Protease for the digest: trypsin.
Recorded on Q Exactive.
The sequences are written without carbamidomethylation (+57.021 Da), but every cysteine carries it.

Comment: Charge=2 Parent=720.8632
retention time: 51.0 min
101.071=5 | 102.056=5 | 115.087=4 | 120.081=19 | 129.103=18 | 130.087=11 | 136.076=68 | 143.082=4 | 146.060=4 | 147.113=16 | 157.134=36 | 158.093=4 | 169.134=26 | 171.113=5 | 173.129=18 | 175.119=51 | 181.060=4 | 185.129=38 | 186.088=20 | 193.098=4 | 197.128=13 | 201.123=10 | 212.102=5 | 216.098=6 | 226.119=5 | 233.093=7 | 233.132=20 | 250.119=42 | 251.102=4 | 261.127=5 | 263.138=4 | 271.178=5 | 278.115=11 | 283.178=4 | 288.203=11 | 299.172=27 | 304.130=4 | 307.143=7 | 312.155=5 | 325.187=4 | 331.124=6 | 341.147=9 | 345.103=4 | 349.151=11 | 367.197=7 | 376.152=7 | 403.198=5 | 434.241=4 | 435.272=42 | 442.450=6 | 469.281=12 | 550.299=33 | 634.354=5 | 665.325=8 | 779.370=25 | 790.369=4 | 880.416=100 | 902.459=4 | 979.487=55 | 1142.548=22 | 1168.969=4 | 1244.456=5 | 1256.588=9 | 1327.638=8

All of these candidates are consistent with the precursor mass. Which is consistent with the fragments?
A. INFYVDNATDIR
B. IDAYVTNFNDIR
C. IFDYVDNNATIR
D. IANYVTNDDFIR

The peptide is IANYVTNDDFIR (D). Count of matched b and y ions: 3 for A, 3 for B, 4 for C and 13 for D.

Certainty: high
Assigned peaks: 120.081 [Imm-F]; 136.076 [Imm-Y]; 157.134 [a2+]; 158.093 [y1-NH3+]; 173.129 [VT-CO internal]; 175.119 [y1+]; 185.129 [b2+]; 186.088 [AN internal]; 201.123 [VT internal]; 216.098 [TN internal]; 250.119 [NY-CO internal]; 263.138 [YV internal]; 271.178 [a3+]; 278.115 [NY internal]; 288.203 [y2+]; 299.172 [b3+]; 331.124 [TND internal]; 345.103 [NDD internal]; 349.151 [ANY internal]; 435.272 [y3+]; 550.299 [y4+]; 665.325 [y5+]; 779.370 [y6+]; 880.416 [y7+]; 979.487 [y8+]; 1142.548 [y9+]; 1256.588 [y10+]; 1327.638 [y11+]